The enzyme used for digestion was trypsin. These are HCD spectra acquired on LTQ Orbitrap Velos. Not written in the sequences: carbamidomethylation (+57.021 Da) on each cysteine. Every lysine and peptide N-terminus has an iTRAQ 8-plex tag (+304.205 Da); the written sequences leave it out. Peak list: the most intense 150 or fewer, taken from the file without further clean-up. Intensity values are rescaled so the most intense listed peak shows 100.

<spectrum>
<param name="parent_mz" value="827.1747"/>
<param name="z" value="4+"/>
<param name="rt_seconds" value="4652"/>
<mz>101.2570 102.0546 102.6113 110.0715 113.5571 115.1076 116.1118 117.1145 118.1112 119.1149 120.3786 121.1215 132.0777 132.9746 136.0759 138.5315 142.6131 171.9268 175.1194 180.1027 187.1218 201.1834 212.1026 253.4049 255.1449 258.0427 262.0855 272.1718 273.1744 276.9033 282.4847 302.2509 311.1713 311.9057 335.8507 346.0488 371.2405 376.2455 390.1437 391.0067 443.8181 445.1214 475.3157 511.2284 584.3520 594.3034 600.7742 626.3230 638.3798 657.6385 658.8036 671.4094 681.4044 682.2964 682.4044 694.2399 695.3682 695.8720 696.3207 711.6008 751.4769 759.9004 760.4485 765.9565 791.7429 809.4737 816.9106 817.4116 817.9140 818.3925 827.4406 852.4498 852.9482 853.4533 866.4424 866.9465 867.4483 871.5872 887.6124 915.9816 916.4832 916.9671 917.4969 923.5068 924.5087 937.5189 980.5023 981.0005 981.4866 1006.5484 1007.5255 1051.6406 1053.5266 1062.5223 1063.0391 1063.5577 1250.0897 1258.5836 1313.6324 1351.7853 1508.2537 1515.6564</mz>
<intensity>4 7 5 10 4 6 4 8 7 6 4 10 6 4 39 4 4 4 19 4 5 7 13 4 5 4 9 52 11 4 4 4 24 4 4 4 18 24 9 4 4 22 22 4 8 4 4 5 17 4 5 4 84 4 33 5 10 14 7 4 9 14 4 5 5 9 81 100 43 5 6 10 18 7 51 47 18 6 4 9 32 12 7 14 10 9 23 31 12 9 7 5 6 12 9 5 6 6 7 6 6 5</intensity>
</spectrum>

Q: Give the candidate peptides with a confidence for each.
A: AVYLGELSHDQDVVEYIM[+15.9949]NQPNVVPR
Reliability: firm, 99%

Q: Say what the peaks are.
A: 175.1194 [y1]; 272.1718 [y2]; 371.2405 [y3]; 584.3520 [y5]; 681.4044 [y6]; 809.4737 [y7]; 923.5068 [y8]; 376.2455 [b1]; 475.3157 [b2]; 638.3798 [b3]; 751.4769 [b4]; 937.5189 [b6]; 695.3682 [b10++]; 816.9106 [b12++]; 866.4424 [b13++]; 915.9816 [b14++]; 980.5023 [b15++]; 255.1449 [y2-NH3]; 1006.5484 [y9-CH4SO]; 1053.5266 [y9-NH3]; 212.1026 [int(PN)]; 262.0855 [int(M[+15.9949]N)]; 311.1713 [int(PNV)]; 390.1437 [int(M[+15.9949]NQ)]; 102.0546 [immonium E]; 110.0715 [immonium H]; 136.0759 [immonium Y]; 115.1076 [tag reporter]; 116.1118 [tag reporter]; 117.1145 [tag reporter]; 118.1112 [tag reporter]; 119.1149 [tag reporter]; 121.1215 [tag reporter]; 273.1744 [y2 isotope]; 682.4044 [y6 isotope]; 695.8720 [b10++ isotope]; 817.4116 [b12++ isotope]; 817.9140 [b12++ 2nd isotope]; 866.9465 [b13++ isotope]; 867.4483 [b13++ 2nd isotope]; 924.5087 [y8 isotope]; 981.0005 [b15++ isotope]; 981.4866 [b15++ 2nd isotope]

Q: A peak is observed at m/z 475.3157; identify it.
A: m/z 475.3157 is identified as b2, representing the first 2 residues (AV), charge 1+.

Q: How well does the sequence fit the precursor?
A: Expected m/z 827.1749; deviation -0.2 ppm.